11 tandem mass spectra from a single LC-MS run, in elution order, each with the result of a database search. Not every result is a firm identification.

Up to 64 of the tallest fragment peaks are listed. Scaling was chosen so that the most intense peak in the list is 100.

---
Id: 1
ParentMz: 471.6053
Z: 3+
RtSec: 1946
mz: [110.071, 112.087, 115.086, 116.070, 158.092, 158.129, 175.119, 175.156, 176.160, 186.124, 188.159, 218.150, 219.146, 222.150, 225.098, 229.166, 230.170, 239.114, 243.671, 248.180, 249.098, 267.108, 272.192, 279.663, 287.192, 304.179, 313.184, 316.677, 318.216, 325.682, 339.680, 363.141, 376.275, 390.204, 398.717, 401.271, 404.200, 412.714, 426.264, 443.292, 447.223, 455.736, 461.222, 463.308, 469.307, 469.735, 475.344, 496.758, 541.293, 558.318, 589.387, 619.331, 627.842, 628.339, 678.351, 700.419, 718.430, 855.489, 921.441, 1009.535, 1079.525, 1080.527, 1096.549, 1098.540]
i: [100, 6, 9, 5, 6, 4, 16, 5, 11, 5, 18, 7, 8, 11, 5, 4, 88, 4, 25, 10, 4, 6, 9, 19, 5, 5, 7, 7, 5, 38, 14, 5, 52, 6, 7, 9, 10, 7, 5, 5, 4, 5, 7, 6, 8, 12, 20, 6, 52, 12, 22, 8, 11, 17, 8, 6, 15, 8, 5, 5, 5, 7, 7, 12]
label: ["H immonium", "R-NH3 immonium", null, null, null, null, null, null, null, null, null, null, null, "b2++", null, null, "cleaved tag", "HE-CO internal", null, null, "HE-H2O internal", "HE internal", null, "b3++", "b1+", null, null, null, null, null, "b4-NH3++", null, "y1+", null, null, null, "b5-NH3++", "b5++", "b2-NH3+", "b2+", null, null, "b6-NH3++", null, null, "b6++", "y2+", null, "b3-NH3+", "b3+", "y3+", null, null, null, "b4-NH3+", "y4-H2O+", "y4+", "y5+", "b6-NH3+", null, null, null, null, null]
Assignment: [+229.1629]-GRDHENVK[+229.1629]
Est. probability: 99%
Molecular formula: C54[13C]8H103N17[15N]2O18
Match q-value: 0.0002
From protein: Peptidyl-prolyl cis-trans isomerase G (PPIG, Q13427)
Taxon: Homo sapiens

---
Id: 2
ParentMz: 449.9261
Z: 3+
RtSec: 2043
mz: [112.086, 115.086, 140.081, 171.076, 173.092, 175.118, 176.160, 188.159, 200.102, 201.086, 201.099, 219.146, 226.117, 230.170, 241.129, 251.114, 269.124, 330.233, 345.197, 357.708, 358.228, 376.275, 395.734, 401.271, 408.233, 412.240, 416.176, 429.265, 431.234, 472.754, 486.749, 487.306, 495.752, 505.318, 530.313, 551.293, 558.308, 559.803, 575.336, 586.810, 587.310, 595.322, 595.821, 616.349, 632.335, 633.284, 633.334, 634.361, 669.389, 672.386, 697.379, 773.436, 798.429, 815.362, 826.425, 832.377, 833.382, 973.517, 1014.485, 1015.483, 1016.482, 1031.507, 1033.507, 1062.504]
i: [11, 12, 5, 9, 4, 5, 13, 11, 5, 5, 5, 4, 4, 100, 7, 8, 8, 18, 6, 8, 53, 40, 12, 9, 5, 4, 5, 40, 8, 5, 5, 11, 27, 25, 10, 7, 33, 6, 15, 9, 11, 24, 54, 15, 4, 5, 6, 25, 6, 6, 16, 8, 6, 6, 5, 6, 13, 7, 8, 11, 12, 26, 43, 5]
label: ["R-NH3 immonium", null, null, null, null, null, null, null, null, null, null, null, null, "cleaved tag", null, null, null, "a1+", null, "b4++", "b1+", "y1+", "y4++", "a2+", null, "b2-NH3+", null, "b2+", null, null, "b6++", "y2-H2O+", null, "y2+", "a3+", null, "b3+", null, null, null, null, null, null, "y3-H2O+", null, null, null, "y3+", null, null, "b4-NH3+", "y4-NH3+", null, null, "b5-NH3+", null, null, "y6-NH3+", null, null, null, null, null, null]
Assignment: [+229.1629]-QAEREEK[+229.1629]
Est. probability: 99%
Molecular formula: C51[13C]8H100N14[15N]2O19
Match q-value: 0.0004
From protein: Small nuclear ribonucleoprotein-associated proteins B and B' (SNRPB, P14678)
Taxon: Homo sapiens

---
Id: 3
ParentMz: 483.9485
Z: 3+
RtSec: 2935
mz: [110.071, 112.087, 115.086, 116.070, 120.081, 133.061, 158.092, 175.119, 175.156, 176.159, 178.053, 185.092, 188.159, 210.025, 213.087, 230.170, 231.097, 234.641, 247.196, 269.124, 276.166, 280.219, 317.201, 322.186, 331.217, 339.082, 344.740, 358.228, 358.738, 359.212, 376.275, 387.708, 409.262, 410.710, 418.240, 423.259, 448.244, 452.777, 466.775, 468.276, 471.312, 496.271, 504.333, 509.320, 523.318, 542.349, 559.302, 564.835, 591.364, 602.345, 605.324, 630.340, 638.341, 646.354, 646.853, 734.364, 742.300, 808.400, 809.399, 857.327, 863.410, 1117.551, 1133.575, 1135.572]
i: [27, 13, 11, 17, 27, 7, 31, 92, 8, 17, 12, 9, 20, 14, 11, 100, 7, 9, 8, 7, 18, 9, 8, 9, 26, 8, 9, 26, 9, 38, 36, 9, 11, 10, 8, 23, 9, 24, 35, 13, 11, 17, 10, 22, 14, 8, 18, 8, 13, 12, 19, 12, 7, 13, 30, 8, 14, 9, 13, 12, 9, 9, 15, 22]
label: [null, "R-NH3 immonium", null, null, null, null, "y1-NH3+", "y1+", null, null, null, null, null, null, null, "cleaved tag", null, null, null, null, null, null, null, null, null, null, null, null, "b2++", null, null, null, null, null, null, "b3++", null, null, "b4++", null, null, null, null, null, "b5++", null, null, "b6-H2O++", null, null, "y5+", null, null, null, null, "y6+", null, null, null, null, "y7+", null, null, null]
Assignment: [+229.1629]-K[+229.1629]EESLTER
Est. probability: 99%
Molecular formula: C56[13C]8H110N14[15N]2O21
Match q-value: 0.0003
From protein: Probable ATP-dependent RNA helicase DDX52 (DDX52, Q9Y2R4)
Taxon: Homo sapiens

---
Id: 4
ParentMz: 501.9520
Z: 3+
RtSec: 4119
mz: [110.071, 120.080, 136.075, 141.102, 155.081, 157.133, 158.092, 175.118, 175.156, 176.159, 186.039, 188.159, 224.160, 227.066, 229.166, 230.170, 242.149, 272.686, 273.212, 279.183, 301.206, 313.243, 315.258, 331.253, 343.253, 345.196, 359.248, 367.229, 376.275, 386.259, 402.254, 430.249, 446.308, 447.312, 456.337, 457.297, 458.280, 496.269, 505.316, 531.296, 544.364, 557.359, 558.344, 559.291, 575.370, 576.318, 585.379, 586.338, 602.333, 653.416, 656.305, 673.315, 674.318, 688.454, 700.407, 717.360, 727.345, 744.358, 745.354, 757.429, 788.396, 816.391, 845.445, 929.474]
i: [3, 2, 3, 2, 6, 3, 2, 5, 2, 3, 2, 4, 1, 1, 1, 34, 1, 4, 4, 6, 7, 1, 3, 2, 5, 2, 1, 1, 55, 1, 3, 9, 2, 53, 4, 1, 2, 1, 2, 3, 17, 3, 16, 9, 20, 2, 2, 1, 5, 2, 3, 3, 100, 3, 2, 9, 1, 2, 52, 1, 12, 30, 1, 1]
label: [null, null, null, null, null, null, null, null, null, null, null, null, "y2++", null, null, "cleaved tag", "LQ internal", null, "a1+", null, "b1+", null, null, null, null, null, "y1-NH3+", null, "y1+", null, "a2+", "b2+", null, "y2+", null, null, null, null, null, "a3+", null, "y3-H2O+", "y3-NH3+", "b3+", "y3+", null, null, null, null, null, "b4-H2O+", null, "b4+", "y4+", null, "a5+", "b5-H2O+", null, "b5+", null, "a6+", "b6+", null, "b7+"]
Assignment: [+229.1629]-AEEDAALQAK[+229.1629]
Est. probability: 99%
Molecular formula: C59[13C]8H112N14[15N]2O22
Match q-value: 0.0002
From protein: Treacle protein (TCOF1, Q13428)
Taxon: Homo sapiens

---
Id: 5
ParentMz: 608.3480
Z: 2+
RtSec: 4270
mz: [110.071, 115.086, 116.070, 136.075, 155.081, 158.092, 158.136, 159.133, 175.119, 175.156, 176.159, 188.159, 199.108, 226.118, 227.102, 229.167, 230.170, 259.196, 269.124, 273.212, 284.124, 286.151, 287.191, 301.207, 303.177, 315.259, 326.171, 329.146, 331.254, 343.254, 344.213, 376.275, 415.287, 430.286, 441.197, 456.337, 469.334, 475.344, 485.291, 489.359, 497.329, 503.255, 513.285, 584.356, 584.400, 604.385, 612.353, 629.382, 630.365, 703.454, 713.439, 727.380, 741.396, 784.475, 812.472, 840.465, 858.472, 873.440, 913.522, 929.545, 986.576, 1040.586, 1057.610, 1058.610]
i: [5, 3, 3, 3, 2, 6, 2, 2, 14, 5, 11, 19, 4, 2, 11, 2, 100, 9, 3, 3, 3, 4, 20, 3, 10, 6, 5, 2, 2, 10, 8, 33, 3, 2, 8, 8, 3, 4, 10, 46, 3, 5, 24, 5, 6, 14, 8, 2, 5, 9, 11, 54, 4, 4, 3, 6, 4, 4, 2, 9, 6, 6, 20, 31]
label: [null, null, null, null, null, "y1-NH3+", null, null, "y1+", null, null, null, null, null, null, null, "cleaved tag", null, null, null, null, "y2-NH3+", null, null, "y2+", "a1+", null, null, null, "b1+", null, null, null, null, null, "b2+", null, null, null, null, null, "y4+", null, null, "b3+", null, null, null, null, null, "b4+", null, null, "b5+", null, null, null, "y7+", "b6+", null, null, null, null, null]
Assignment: [+229.1629]-LLQEAEQR
Est. probability: 90%
Molecular formula: C49[13C]4H91N14[15N]O17
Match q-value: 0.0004
From protein: Conserved oligomeric Golgi complex subunit 4 (COG4, Q9H9E3)
Taxon: Homo sapiens

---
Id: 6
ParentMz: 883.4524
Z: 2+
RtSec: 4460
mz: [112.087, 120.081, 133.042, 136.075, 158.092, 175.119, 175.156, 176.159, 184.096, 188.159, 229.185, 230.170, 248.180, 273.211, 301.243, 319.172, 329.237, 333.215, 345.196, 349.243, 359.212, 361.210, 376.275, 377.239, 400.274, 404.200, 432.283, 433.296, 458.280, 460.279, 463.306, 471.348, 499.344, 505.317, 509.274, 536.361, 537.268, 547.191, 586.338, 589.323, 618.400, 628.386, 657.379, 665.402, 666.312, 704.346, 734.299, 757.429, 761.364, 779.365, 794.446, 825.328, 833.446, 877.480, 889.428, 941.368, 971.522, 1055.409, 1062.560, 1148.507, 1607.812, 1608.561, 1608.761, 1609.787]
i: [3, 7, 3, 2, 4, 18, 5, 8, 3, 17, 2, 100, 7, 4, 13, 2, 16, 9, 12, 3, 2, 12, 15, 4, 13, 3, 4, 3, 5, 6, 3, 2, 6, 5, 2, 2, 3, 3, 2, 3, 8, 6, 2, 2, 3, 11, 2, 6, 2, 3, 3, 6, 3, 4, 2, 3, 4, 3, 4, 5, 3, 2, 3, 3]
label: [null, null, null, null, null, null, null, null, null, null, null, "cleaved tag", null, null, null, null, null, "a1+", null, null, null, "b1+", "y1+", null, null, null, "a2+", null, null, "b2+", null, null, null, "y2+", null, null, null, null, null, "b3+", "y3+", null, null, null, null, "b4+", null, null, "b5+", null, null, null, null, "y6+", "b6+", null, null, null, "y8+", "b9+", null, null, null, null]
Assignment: [+229.1629]-MVEDGQSGDLEK[+229.1629]
Est. probability: 99%
Molecular formula: C68[13C]8H126N16[15N]2O27S
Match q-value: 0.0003
From protein: Ras-responsive element-binding protein 1 (RREB1, Q92766)
Taxon: Homo sapiens
Probably co-isolated: [+229.1629]-FC[+57.0215]EC[+57.0215]DNFNC[+57.0215]DR (2+, m/z 883.35): y1+ 175.119, b2+ 537.268, b3+ 666.312, y6+ 825.328, b5+ 941.368, b6+ 1055.409

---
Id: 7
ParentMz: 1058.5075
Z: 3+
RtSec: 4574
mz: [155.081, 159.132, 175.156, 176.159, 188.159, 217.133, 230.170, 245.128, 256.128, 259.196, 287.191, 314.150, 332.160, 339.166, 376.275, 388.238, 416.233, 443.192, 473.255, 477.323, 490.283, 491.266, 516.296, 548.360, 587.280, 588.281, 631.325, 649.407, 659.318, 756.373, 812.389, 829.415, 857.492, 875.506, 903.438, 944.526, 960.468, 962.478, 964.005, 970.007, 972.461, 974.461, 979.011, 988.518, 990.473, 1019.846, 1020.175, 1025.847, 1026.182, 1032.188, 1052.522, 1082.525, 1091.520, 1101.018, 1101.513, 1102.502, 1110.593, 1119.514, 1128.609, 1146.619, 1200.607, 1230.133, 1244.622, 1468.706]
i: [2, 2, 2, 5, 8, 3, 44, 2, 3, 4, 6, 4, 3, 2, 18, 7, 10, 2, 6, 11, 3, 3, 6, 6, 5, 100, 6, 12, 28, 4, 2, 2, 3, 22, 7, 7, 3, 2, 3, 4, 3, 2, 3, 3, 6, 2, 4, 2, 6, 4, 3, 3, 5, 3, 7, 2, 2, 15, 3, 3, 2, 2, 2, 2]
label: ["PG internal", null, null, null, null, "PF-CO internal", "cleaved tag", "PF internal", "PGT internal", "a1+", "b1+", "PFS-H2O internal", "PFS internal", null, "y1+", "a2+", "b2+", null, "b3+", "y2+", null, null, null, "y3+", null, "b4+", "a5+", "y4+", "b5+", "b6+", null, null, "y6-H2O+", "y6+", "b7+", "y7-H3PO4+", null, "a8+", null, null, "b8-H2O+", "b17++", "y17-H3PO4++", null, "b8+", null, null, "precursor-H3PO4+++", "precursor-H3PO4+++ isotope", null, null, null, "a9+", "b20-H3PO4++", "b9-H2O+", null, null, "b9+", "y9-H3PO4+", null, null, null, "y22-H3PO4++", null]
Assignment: [+229.1629]-GEGDAPFSEPGTTSTQRPSS[+79.9663]PETATK[+229.1629]
Est. probability: 80%

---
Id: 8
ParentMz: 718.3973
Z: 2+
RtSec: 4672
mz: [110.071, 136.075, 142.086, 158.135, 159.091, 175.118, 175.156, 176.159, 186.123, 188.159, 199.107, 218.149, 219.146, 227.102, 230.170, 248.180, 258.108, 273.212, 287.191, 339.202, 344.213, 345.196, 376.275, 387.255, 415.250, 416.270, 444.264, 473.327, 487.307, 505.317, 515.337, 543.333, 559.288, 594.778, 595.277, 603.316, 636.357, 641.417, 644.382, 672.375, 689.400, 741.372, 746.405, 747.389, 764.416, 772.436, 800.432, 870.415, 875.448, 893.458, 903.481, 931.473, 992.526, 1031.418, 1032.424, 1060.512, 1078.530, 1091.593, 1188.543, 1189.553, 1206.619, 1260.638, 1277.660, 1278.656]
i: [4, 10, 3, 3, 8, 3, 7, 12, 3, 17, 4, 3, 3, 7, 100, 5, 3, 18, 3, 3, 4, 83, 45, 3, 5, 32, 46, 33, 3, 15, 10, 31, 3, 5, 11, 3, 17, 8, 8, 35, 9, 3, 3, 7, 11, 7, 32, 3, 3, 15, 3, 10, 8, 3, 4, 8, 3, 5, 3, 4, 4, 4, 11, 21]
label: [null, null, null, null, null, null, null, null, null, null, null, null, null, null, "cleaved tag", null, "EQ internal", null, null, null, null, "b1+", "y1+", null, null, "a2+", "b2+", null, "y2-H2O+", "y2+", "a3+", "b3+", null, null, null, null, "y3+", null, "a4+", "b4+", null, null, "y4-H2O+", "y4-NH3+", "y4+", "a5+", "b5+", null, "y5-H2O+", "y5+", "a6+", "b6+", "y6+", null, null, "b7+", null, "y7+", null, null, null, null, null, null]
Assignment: [+229.1629]-DVVEQMEK[+229.1629]
Est. probability: 99%
Molecular formula: C56[13C]8H108N12[15N]2O20S
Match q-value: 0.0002
From protein: Kinectin (KTN1, Q86UP2)
Taxon: Homo sapiens

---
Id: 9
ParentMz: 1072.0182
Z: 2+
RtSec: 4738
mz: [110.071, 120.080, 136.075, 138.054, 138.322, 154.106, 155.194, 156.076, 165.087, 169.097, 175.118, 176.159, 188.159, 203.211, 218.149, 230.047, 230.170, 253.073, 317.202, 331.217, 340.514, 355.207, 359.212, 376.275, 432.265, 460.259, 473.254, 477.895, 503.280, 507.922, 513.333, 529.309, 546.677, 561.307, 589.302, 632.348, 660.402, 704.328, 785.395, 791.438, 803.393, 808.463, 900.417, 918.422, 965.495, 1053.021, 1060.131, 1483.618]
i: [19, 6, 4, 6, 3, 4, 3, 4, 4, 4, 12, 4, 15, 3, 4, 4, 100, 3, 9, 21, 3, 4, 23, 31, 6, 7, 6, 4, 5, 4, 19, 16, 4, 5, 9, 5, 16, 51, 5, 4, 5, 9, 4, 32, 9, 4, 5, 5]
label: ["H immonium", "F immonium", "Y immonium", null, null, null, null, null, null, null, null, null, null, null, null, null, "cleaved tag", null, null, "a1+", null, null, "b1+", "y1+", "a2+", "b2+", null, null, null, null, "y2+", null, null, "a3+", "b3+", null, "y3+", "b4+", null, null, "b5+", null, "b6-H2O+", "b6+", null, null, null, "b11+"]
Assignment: [+229.1629]-ETEDVDYGETDFHK[+229.1629]
Est. probability: 99%
Molecular formula: C88[13C]8H141N19[15N]2O34
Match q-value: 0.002
From protein: Transmembrane protein 40 (TMEM40, Q8WWA1)
Taxon: Homo sapiens

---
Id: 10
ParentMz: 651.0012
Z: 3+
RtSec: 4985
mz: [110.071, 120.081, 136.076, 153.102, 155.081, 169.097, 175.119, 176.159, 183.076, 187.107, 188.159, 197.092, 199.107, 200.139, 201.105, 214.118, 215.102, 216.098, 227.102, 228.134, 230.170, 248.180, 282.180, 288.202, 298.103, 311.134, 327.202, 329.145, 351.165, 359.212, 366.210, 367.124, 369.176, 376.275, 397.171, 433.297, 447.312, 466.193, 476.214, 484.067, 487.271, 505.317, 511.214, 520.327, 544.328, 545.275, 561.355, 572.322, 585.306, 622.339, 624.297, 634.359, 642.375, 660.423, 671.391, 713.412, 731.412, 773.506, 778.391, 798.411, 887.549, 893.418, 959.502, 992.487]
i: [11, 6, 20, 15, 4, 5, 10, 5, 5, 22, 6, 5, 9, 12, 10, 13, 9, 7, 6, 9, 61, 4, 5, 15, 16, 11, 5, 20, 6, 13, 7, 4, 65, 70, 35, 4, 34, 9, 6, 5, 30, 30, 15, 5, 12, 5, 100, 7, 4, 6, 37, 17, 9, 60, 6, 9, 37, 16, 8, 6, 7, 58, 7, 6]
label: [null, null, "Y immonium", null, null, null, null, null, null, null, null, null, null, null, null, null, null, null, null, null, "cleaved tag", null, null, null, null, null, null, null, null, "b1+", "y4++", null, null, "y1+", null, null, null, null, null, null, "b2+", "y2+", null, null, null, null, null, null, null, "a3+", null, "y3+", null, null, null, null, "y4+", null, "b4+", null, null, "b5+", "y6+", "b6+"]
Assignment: [+229.1629]-EQYQDVPMPEEK[+229.1629]
Est. probability: 99%
Molecular formula: C80[13C]8H137N17[15N]2O28S
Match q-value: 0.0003
From protein: Plakophilin-2 (PKP2, Q99959)
Taxon: Homo sapiens

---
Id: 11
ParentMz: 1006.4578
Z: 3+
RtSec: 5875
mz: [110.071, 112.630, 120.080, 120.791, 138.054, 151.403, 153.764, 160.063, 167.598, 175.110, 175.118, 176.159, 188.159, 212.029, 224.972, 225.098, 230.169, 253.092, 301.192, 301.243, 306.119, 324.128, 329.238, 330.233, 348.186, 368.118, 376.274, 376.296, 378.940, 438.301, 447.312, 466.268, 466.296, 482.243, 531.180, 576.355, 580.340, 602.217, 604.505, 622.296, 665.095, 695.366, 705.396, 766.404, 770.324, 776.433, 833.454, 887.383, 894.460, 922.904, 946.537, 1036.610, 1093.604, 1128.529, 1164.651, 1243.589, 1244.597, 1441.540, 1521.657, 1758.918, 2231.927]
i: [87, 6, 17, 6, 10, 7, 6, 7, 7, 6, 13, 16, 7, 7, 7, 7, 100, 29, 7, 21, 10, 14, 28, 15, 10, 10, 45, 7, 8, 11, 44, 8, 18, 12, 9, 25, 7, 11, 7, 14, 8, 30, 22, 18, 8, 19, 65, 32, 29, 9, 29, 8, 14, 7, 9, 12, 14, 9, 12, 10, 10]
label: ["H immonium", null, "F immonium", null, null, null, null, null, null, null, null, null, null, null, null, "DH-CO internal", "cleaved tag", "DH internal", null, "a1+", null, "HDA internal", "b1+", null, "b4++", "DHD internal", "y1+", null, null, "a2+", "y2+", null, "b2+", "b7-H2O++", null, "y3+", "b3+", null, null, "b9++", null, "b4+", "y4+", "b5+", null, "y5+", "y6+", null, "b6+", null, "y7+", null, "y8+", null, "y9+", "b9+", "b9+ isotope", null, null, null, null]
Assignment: [+229.1629]-VHNDAQSFDY[+79.9663]DHDAFLGAEEAK[+229.1629]
Est. probability: 95%
Alternatives: [+229.1629]-VHNDAQS[+79.9663]FDYDHDAFLGAEEAK[+229.1629] [5%]
Same sequence; the site is what is uncertain.
Molecular formula: C124[13C]8H192N31[15N]2O46P
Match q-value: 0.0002
From protein: Calumenin (CALU, O43852)
Taxon: Homo sapiens

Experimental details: The material is from Homo sapiens. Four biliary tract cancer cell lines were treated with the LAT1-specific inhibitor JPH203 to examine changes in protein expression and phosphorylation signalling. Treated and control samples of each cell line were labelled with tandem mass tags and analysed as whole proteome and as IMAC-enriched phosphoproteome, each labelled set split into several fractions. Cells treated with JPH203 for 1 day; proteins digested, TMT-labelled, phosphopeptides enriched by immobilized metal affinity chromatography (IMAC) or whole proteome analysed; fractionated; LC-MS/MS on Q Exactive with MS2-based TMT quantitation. Sample details: strain: KKU-213; material: biliary tract cancer cells; extract: whole proteome. Proteins were digested with trypsin. Source instrument: Q Exactive.